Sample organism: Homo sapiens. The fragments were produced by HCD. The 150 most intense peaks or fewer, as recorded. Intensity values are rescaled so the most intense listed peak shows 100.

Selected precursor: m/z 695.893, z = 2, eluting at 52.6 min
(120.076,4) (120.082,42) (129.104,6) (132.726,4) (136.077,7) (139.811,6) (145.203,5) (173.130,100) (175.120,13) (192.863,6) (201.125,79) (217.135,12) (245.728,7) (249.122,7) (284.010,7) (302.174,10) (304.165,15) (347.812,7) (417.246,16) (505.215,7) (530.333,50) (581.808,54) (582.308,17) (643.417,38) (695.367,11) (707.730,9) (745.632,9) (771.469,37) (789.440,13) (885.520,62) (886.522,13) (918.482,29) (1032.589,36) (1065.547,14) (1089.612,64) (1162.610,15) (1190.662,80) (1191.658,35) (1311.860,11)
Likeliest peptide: SITGFNQILLER (99%)
Mods: none
Matched intensity: 68%
Bonds covered: 9 of 11
Taxon: Homo sapiens
Precursor neutral mass: 1389.771 Da
Order not fixed by the main ion series: S1-I2, N6-Q7
Fragment ions: immonium F at 120.082 | a2 at 173.130 | y1 at 175.120 | b2 at 201.125 | b3 at 302.174 | y2 at 304.165 | y3 at 417.246 | y4 at 530.333 | y5 at 643.417 | y7 at 885.520 | y7 isotope at 886.522 | y8 at 1032.589 | y9 at 1089.612 | y10 at 1190.662 | y10 isotope at 1191.658